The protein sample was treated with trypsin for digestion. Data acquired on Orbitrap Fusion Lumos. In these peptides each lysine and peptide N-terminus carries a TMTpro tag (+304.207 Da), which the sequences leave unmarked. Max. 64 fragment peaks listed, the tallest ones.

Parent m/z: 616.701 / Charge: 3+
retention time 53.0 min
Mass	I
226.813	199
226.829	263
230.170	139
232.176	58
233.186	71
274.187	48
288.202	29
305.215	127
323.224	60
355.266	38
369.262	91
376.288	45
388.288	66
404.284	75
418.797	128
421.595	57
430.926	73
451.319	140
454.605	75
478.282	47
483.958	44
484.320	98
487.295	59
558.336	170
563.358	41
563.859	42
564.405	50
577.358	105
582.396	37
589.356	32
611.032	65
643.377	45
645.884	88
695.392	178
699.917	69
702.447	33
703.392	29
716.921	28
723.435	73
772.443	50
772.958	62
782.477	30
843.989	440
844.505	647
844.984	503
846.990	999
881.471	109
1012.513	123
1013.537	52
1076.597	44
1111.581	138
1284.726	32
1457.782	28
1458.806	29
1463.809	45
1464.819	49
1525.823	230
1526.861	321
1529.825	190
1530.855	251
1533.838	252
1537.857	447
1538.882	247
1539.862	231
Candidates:
- KVMWHAAQIR: confident
Formula: C72[13C]14H140N20[15N]4O18S | Backbone bonds with an ion: 8 of 9 | Precursor neutral mass: 1847.081 Da | Order taken from the database: I9-R10
Assignments: 288.202 is y2; 487.295 is y4; 558.336 is y5; 695.392 is y6; 881.471 is y7; 1012.513 is y8; 1111.581 is y9; 369.262 is b1^2+; 418.797 is b2^2+; 484.320 is b3^2+; 577.358 is b4^2+; 645.884 is b5^2+; 716.921 is b7^2+; 772.443 is b8-17^2+; 611.032 is precursor-17^3+; 305.215 is cleaved tag